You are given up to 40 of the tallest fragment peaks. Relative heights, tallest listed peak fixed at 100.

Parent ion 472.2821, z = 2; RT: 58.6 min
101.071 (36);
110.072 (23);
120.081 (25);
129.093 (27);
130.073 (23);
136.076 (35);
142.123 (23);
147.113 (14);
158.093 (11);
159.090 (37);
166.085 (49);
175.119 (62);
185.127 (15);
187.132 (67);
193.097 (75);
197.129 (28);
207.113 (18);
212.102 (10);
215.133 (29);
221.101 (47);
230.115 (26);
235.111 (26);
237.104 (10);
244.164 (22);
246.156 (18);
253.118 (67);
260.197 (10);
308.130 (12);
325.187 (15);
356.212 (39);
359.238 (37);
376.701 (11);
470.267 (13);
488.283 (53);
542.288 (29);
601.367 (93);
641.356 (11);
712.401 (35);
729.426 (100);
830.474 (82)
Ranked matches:
- ITQLELAR (prob. 0.99)
Modifications: none
Molecular formula: C41H74N12O13
Calculated monoisotopic mass: 942.5498 Da
Error: -0.2 ppm
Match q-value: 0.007
Organism: Gallus gallus
Peak identities:
mz,ion
175.119,y1
246.156,y2
359.238,y3
488.283,y4
601.367,y5
729.426,y6
830.474,y7
158.093,y1-NH3
712.401,y6-NH3
356.212,y6-H2O²⁺
197.129,b2-H2O
325.187,b3-H2O
185.127,int LA
212.102,int TQ-H2O
230.115,int TQ
101.071,imm Q

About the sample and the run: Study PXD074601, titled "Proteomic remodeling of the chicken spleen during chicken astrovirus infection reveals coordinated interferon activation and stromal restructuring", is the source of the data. Sample source (organism): Gallus gallus. Sample conditions: strain: specific-pathogen-free White Leghorn; material: spleen; time: 4 days post-infection. The digestion used trypsin. Instrument used: Q Exactive.